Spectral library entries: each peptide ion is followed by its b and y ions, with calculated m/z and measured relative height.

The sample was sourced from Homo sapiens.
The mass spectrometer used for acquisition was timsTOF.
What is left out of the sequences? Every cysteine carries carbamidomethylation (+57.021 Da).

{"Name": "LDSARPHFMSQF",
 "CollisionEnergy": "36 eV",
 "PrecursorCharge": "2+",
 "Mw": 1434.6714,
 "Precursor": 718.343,
 "mzs": [229.118, 294.145, 316.150, 381.177, 512.217, 543.289, 640.341, 659.286, 777.400, 893.397, 924.469, 1055.509, 1142.541, 1207.568],
 "intensities": [812, 958, 792, 594, 1000, 542, 344, 354, 948, 781, 542, 719, 500, 583],
 "ann": ["b2", "y2", "b3", "y3", "y4", "b5", "b6", "y5", "b7", "y7", "b8", "b9", "b10", "y10"]}

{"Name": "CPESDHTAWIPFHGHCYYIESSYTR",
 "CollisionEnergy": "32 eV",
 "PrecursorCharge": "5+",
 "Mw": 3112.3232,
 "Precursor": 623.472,
 "mzs": [363.629, 414.153, 526.262, 542.711, 589.192, 613.294, 742.337, 855.421, 898.336, 1018.484, 1048.431],
 "intensities": [1000, 655, 480, 764, 318, 655, 534, 608, 284, 446, 521],
 "ann": ["b6^2", "b7^2", "y4", "b9^2", "b5", "y5", "y6", "y7", "b8", "y8", "b17^2"]}

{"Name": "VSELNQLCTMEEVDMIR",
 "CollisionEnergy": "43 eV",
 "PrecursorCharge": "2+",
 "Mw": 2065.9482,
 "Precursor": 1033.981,
 "mzs": [288.203, 316.150, 419.243, 429.234, 534.270, 543.277, 633.339, 671.336, 762.381, 784.420, 891.424, 944.451, 1022.465, 1045.498, 1123.512, 1176.539, 1283.543, 1396.627, 1524.686],
 "intensities": [461, 701, 401, 245, 485, 635, 820, 653, 1000, 281, 503, 371, 275, 587, 856, 359, 204, 311, 305],
 "ann": ["y2", "b3", "y3", "b4", "y4", "b5", "y5", "b6", "y6", "b7", "y7", "b8", "y8", "b9", "y9", "b10", "y10", "y11", "y12"]}

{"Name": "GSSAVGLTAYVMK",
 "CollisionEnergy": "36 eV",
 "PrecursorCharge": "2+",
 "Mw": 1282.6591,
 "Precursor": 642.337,
 "mzs": [232.093, 278.153, 303.130, 377.222, 402.198, 459.220, 540.285, 611.322, 673.352, 712.370, 825.454, 882.475, 981.544, 1006.520, 1052.581, 1139.613],
 "intensities": [553, 443, 532, 370, 357, 247, 383, 404, 353, 438, 366, 1000, 238, 136, 213, 285],
 "ann": ["b3", "y2", "b4", "y3", "b5", "b6", "y4", "y5", "b8", "y6", "y7", "y8", "y9", "b11", "y10", "y11"]}

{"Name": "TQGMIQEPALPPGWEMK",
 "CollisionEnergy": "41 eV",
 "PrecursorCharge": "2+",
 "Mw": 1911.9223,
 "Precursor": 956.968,
 "mzs": [418.175, 650.297, 659.318, 747.349, 788.361, 844.402, 956.451, 957.486, 1028.523, 1069.535, 1125.576, 1166.587, 1495.761],
 "intensities": [515, 398, 212, 246, 617, 224, 386, 1000, 473, 284, 375, 102, 216],
 "ann": ["b4", "y5", "b6", "y6", "b7", "y7", "b9", "y8", "y9", "b10", "y10", "b11", "y13"]}

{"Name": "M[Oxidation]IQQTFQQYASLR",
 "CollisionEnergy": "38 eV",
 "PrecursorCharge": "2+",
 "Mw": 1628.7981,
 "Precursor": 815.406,
 "mzs": [288.203, 389.185, 446.272, 517.244, 609.336, 618.292, 737.394, 765.360, 865.453, 1021.477, 1184.541, 1241.627, 1255.578],
 "intensities": [1000, 609, 398, 714, 211, 662, 549, 534, 233, 549, 436, 579, 158],
 "ann": ["y2", "b3", "y4", "b4", "y5", "b5", "y6", "b6", "y7", "b8", "b9", "y10", "b10"]}

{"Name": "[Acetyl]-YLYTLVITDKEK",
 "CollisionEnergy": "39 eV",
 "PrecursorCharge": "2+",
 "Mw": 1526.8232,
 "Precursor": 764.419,
 "mzs": [319.165, 482.229, 620.325, 733.409, 832.477, 1046.609, 1209.672],
 "intensities": [745, 528, 868, 1000, 613, 434, 585],
 "ann": ["b2", "b3", "y5", "y6", "y7", "y9", "y10"]}